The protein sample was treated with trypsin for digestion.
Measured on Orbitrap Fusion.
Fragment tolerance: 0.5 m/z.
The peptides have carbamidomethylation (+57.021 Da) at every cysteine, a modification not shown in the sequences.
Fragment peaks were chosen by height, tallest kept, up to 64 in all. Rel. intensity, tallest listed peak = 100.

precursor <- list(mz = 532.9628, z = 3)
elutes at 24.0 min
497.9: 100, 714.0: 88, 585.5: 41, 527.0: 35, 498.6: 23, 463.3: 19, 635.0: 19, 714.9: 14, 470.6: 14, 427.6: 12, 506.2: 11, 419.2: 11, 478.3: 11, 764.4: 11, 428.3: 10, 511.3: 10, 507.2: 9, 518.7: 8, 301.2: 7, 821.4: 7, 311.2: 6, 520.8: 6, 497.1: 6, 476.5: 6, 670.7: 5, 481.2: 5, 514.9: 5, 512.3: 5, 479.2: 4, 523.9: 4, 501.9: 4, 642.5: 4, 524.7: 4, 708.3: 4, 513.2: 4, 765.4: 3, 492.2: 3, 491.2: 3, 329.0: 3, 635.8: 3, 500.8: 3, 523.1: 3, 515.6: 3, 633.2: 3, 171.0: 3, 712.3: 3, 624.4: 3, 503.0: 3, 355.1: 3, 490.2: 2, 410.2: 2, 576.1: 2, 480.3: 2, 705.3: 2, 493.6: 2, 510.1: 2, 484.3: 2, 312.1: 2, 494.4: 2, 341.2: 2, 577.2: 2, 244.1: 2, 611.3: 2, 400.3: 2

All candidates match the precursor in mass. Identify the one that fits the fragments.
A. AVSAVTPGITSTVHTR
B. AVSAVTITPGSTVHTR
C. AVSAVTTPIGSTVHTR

Final answer: B, AVSAVTITPGSTVHTR.

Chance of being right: 99%
Peak identities:
m/z 714.0: y14^2
m/z 585.5: y11^2
m/z 527.0: p-H2O^3
m/z 635.0: y12^2
m/z 470.6: y14-H2O^3 or y14-NH3^3
m/z 427.6: y8^2
m/z 419.2: y8-H2O^2 or y8-NH3^2
m/z 478.3: y9^2
m/z 428.3: b5
m/z 511.3: b6-H2O
m/z 311.2: b4-H2O
m/z 329.0: b4
m/z 171.0: b2
m/z 624.4: b7-H2O